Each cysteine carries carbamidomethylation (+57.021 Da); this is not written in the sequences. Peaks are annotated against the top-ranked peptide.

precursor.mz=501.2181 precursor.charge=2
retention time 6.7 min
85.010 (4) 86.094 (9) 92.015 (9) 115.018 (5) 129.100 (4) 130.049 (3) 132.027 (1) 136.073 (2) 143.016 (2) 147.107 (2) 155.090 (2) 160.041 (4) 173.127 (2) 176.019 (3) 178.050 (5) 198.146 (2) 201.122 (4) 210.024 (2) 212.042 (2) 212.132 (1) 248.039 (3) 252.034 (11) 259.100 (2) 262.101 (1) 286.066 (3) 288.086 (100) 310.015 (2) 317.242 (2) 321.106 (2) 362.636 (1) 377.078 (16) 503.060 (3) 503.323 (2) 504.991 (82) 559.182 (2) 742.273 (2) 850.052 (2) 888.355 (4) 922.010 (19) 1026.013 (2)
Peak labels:
262.101 → y(2) +DQ
559.182 → y(4) +HC
888.355 → y(7) +SEL
201.122 → b(2) +LS
130.049 → y(1)-NH3
173.127 → a(2)
86.094 → imm. L/I
Peptide: LSELHCDQ [60%]
Neutral mass: 1000.422 Da

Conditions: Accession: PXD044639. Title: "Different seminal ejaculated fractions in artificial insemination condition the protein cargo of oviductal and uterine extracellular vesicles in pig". The sample is from Sus scrofa domesticus. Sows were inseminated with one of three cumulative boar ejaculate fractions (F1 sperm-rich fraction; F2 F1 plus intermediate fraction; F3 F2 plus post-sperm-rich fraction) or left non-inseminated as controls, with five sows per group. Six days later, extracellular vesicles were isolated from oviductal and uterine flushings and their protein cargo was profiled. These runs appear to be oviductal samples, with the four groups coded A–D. The digest was prepared with trypsin. Ions fragmented via CID.